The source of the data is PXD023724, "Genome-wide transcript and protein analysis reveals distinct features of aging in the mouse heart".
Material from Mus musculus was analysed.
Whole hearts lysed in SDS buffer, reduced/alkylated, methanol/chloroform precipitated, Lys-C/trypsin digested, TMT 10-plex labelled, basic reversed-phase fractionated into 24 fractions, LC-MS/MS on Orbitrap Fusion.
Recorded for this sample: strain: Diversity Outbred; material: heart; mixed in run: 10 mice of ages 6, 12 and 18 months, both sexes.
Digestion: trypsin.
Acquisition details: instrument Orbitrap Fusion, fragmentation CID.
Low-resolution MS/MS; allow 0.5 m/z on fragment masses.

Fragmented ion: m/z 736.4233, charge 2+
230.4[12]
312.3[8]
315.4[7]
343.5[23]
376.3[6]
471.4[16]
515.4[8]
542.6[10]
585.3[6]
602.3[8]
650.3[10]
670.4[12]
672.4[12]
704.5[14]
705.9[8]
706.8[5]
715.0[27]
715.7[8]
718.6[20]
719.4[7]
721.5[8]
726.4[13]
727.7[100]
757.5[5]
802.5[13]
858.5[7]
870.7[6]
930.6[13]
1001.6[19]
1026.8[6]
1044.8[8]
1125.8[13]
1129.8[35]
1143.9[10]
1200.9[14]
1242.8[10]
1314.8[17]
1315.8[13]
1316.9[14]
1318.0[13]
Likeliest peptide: (+229.16)-LQAQSLSSVGPR [very high, 99%]
Mods: a TMT 6/10/11-plex tag on the N-terminus | Calculated mass: 1470.8357 Da | Share of listed intensity explained: 62% | Bond coverage: 10 of 11 | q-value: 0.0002 | Protein's organism: Mus musculus | Measured neutral mass: 1470.832 Da | Residues the ladder does not order: P11-R12
Fragment assignments: 312.3: y3-NH3 | 315.4: a1 | 343.5: b1 | 471.4: b2 | 515.4: y5 | 542.6: b3 | 585.3: y6-NH3 | 602.3: y6 | 670.4: b4 | 715.7: y7 | 727.7: prec-H2O++ | 757.5: b5 | 802.5: y8 | 870.7: b6 | 930.6: y9 | 1001.6: y10 | 1026.8: b8-H2O | 1044.8: b8 | 1125.8: b9-H2O | 1129.8: y11 | 1143.9: b9 | 1200.9: b10